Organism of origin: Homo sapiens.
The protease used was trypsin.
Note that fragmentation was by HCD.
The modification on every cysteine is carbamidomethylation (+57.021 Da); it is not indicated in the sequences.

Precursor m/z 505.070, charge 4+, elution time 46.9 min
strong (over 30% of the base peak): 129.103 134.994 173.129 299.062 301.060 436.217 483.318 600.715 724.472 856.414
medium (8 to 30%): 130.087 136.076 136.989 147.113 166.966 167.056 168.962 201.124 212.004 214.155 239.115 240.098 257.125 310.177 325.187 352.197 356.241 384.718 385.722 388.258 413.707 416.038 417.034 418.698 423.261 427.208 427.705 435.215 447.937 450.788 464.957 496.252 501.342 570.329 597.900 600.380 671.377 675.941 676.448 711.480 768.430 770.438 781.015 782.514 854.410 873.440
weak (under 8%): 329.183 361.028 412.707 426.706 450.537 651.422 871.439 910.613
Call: TVQQIPGVGKVKAPLLLQK
Conf.: secure, 99%
Chemical formula: C93H165N25O24; Calculated monoisotopic mass: 2016.2459 Da; Explained intensity: 36%; Source protein: Fanconi anemia core complex-associated protein 24 (FAAP24, Q9BTP7); Neutral mass: 2016.251 Da; Residues whose order the peaks leave open: T1-V2, G7-V8, G9-V11, P14-L15, L17-Q18
Fragment matches: y1-H2O at 129.103 | y1-NH3 at 130.087 | y1 at 147.113 | a2 at 173.129 | b2 at 201.124 | b3 at 329.183 | y6(2+) at 356.241 | y3 at 388.258 | y14(3+) at 483.318 | y4 at 501.342 | b5 at 570.329 | y11(2+) at 597.900 | y13(2+) at 675.941 | y13(2+) iso1 at 676.448 | y6 at 711.480 | y14(2+) at 724.472 | y15(2+) at 781.015 | y7 at 782.514 | y8 at 910.613